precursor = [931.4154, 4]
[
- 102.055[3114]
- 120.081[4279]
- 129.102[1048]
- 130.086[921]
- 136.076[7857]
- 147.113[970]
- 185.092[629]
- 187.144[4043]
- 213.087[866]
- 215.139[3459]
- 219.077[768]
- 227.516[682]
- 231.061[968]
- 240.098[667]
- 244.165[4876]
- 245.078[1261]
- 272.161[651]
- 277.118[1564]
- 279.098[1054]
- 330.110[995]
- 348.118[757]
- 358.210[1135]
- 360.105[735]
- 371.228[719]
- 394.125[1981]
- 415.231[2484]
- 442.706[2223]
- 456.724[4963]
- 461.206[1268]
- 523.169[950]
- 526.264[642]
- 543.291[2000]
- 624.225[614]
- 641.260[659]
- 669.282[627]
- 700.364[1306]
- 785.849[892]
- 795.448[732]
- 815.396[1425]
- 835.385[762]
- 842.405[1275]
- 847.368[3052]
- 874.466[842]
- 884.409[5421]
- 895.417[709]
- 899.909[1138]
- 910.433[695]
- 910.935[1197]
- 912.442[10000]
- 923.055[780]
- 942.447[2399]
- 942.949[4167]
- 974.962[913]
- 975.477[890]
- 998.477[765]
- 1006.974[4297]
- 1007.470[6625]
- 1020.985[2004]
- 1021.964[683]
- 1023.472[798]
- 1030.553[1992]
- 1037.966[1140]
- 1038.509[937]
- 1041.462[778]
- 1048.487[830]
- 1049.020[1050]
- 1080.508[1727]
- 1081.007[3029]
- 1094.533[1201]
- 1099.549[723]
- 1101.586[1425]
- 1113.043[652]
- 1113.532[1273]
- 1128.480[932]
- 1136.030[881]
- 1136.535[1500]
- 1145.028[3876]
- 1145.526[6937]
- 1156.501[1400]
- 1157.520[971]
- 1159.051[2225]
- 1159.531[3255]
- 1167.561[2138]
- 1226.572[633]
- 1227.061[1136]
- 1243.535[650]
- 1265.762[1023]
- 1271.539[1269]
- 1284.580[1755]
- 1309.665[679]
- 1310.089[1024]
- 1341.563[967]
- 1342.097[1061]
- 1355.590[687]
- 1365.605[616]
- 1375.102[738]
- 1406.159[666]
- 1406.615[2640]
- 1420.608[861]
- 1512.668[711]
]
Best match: not identified
Observed mass: 3721.632 Da

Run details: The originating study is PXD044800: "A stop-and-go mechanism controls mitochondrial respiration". Species sampled: Saccharomyces cerevisiae. Conditions of this sample: material: mitochondria. Cleaved with trypsin. Instrument: Orbitrap Exploris 480.